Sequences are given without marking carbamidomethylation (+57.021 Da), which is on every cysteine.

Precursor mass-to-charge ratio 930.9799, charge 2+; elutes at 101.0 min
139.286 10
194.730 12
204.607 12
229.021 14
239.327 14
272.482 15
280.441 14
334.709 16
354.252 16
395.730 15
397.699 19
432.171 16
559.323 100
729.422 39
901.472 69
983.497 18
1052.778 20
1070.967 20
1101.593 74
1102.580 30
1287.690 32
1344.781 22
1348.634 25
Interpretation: GSTLSQWSLGN[Deamidated]GIPVTSR
Est. probability: 90%
Other contenders: nothing close
Modified residues: deamidation on N11; Calculated monoisotopic mass: 1859.9377 Da; Mass error: +4.0 ppm; Matched intensity: 51%; Backbone bonds with an ion: 5 of 17; Species: Mus musculus; Residues whose order the peaks leave open: G1-Q6, S8-L9, G10-N11, G12-I13, P14-R18
Peak identities: y5 559.323, y7 729.422, y9 901.472, y11 1101.593, y12 1287.690

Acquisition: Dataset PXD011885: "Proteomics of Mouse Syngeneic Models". In terms of species, the sample is from Mus musculus. Conditions of this sample: strain: F9; tumor type: teratocarcinoma; extract: membrane-enriched fraction. Digest: trypsin. Instrument used: Q Exactive. Fragmentation used: HCD.